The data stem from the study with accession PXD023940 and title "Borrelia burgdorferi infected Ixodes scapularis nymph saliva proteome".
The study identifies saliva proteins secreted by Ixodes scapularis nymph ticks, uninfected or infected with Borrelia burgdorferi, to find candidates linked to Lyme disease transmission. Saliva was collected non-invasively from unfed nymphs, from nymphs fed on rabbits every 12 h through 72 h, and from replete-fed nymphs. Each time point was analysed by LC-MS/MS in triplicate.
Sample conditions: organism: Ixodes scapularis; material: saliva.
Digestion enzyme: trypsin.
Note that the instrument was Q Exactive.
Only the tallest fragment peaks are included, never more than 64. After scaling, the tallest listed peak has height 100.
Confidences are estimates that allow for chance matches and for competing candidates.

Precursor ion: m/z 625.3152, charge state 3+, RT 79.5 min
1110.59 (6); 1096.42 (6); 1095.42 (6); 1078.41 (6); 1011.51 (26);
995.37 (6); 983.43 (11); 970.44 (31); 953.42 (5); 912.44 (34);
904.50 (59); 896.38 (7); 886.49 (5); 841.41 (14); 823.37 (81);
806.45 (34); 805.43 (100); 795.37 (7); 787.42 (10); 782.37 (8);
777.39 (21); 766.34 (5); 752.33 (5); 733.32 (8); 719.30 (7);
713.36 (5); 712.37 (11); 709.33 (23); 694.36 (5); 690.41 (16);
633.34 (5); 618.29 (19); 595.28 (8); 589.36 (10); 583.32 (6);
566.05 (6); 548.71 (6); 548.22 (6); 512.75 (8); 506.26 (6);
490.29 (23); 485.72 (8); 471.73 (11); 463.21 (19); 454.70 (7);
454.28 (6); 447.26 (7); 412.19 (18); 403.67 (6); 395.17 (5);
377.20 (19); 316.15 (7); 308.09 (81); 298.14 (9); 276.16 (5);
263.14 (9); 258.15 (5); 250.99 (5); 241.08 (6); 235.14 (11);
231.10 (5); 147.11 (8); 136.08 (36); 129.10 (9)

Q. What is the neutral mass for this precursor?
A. Multiplying (m/z − 1.00728) by 3 gives a neutral mass of 1872.924 Da.

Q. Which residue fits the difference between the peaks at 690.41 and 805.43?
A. Peak-to-peak difference 115.02; matches aspartate (D), residue mass 115.03.

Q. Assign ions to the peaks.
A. {"147.11": "y1 +K", "276.16": "y2 +E", "377.20": "y3 +T", "490.29": "y4 +L", "589.36": "y5 +V", "690.41": "y6 +T", "805.43": "y7 +D", "904.50": "y8 +V", "595.28": "b6", "709.33": "b7 +N", "823.37": "b8 +N", "412.19": "b8^2+", "970.44": "b9 +F", "485.72": "b9^2+", "129.10": "y1-H2O", "258.15": "y2-H2O", "787.42": "y7-H2O", "886.49": "y8-H2O", "403.67": "b8-NH3^2+", "953.42": "b9-NH3", "231.10": "TE internal", "298.14": "VDT-H2O internal", "316.15": "VDT internal"}

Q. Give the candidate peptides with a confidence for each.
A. ATVHDANNFVDTVLTEK
Confidence: 99%
Lower-ranked matches: none close

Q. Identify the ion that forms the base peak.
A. The peak at m/z 805.43 is the ion y7, which here means the last 7 residues (DTVLTEK), charge 1+.

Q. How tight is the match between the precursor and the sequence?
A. Error in ppm: +1.1 (calculated m/z 625.3145).

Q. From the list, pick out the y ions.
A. y1, y2, y3, y4, y5, y6, y7 and y8.